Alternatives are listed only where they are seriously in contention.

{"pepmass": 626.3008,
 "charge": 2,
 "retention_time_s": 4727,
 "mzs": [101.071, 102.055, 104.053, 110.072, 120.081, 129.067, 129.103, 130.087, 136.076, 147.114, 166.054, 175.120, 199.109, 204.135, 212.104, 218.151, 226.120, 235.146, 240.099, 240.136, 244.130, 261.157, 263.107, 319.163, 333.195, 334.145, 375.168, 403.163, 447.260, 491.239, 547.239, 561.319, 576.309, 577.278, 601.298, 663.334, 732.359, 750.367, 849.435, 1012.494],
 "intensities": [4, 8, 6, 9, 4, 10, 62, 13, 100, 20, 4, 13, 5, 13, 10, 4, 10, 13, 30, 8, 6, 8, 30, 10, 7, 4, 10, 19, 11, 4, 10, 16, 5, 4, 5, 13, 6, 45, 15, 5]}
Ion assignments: immonium Q (101.071); immonium E (102.055); y1-H2O (129.103); y1-NH3 (130.087); immonium Y (136.076); y1 (147.114); y2 (204.135); a2 (212.104); b2 (240.099); internal KD (244.130); y3 (319.163); a3 (375.168); b3 (403.163); y4 (447.260); y6 (663.334); y7-H2O (732.359); y7 (750.367); y8 (849.435); y9 (1012.494)
Potential peptides:
1. (-17.03)-QQYVSSEKDGK (99%)
Modified residues: cyclisation to pyroglutamate on the N-terminus | Formula: C53H82N14O21 | Error: +7.3 ppm | Share of listed intensity explained: 69% | Bonds covered: 8 of 10 | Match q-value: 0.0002

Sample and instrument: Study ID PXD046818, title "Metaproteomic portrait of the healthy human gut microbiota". Experimental condition: organism: human gut metagenome; material: feces; clinical group: healthy. Protease: trypsin. Tandem mass spectra were obtained on orbitrap by means of HCD fragmentation.